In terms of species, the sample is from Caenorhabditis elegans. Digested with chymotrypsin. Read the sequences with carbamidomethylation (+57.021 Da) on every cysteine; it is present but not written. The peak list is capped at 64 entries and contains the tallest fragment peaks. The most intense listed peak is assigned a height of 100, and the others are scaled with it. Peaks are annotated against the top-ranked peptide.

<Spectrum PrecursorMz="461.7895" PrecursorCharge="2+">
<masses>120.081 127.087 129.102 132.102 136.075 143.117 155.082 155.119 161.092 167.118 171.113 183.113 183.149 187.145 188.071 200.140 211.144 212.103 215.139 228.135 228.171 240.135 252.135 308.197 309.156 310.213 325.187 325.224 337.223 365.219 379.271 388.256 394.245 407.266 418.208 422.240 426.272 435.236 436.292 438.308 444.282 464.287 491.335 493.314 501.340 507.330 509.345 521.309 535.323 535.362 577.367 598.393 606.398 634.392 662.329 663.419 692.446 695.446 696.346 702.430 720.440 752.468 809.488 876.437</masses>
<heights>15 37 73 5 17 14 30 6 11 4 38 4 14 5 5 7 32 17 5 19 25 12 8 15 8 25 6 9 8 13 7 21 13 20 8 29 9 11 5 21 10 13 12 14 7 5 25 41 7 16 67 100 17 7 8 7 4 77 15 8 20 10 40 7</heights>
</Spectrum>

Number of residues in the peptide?
Its length is 10 residues.

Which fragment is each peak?
598.393 is y6; 695.446 is y7; 809.488 is y9; 171.113 is b2; 422.240 is b5; 310.213 is int. PLV; 509.345 is int. PLVKA; 438.308 is int. PLVK; 388.256 is y4; 407.266 is int. PPLV; 228.135 is b3; 212.103 is int. GGP; 606.398 is a7; 535.362 is int. PPLVK; 308.197 is int. PPL; 143.117 is a2; 365.219 is int. GPPL; 394.245 is a5; 161.092 is y2; 752.468 is y8; 309.156 is int. GGPP; 252.135 is int. GPP; 634.392 is b7; 535.323 is b6; 501.340 is y5; 200.140 is a3; 325.187 is b4; 507.330 is a6

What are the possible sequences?
LGGPPLVKAA
Confidence: 0.99